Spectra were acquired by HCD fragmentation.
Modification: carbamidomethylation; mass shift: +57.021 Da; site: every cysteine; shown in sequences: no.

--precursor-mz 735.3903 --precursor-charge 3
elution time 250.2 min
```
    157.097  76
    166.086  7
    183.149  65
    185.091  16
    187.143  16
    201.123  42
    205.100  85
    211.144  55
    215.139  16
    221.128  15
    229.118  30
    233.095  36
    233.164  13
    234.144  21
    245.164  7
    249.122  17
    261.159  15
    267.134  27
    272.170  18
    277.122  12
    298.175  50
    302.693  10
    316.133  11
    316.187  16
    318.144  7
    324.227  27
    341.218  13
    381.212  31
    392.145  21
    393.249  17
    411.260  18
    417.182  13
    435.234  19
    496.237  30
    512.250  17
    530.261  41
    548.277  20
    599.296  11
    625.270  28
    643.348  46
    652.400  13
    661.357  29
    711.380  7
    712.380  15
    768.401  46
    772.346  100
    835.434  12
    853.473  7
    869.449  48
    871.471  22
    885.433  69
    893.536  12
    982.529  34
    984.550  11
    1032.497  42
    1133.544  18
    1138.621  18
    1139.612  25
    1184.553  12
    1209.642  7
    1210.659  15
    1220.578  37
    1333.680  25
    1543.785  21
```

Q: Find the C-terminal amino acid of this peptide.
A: It is lysine (K).

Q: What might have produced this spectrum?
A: TMTTLIPILSTFLFEDFSK - 99%

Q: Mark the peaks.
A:
- y6, 772.35
- a2, 205.10
- y7, 885.43
- internal IP-CO, 183.15
- internal IP, 211.14
- internal TTL-H2O, 298.18
- b6-H2O, 643.35
- y8, 1032.50
- internal LS, 201.12
- b5-H2O, 530.26
- y10, 1220.58
- b2, 233.10
- y3, 381.21
- y4, 496.24
- b6, 661.36
- internal LIP, 324.23
- y11, 1333.68
- internal FED, 392.15
- y13, 1543.79
- y2, 234.14
- b5, 548.28
- internal PILS, 411.26
- y9, 1133.54
- internal TF, 249.12
- internal TL, 215.14
- internal TL-CO, 187.14
- internal TTL, 316.19
- internal TF-CO, 221.13
- internal FL, 261.16
- internal FL-CO, 233.16
- b4-H2O, 417.18
- b3-H2O, 316.13
- b8-H2O, 853.47
Another precursor seems to contribute: VEPISLGLALAGVLTGYIYPR (3+, m/z 734.76): b2 229.12, y2 272.17, y3 435.23, y5 711.38, y6 768.40, y7 869.45, y8 982.53, y10 1138.62